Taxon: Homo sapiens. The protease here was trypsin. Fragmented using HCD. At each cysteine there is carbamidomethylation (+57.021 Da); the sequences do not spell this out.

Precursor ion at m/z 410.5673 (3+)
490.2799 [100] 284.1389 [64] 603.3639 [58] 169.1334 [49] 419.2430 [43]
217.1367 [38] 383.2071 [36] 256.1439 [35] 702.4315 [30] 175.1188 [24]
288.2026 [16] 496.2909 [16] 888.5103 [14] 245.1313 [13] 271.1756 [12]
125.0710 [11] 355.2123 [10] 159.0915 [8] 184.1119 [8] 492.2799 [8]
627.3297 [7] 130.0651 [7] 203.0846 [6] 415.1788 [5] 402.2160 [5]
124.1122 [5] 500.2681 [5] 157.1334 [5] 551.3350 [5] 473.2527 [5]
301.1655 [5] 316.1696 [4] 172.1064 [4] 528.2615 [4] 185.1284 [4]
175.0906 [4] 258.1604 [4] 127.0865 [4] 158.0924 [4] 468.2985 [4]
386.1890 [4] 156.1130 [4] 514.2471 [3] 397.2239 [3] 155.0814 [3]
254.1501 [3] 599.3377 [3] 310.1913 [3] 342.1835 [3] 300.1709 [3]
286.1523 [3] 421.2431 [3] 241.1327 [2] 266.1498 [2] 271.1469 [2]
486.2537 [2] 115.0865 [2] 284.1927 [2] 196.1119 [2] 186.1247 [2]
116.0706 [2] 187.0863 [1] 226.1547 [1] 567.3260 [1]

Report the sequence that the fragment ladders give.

The neutral mass of the precursor (m/z 410.5673, 3+) is 1228.680 Da.

Take water plus a proton (19.018) as the start and read the y series from the C-terminus:
y1 175.1188: +156.1010 = R
y2 288.2026: +113.0838 = L/I
y3 419.2430: +131.0404 = M
y4 490.2799: +71.0369 = A
y5 603.3639: +113.0840 = L/I
y6 702.4315: +99.0676 = V
y7 888.5103: +186.0788 = W
Between the last y ion and the whole peptide (MH+): 341.18 = an unresolved gap

b series from the N-terminal end, starting value H+ (1.007):
b2 245.1313: +244.1240 = a gap that may be F + P, or L/I + M (this step gives no order)
b3 342.1835: +97.0522 = P
b4 528.2615: +186.0780 = W
b5 627.3297: +99.0682 = V

These steps get as far as [244.1240]PWVLAMLR, leaving the gaps open. L = Leu or Ile.

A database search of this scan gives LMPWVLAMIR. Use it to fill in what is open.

244.1240 = LM (calculated 244.125)
Whole peptide: calculated 1228.682 Da, measured 1228.680.

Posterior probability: 99%
Peak annotations: internal LA-CO (157.1334), y1-NH3 (158.0924), immonium W (159.0915), internal AM-CO (175.0906), y1 (175.1188), internal LA (185.1284), internal AM (203.0846), a2 (217.1367), b2 (245.1313), internal PW-CO (256.1439), internal WV-CO (258.1604), y2-NH3 (271.1756), internal PW (284.1389), internal WV (286.1523), y2 (288.2026), internal LAM (316.1696), b3 (342.1835), internal PWV (383.2071), y3-NH3 (402.2160), internal MPW (415.1788), y3 (419.2430), y4-NH3 (473.2527), y4 (490.2799), internal PWVL (496.2909), a4 (500.2681), internal MPWV (514.2471), b4 (528.2615), internal PWVLA (567.3260), a5 (599.3377), y5 (603.3639), b5 (627.3297), y6 (702.4315), y7 (888.5103)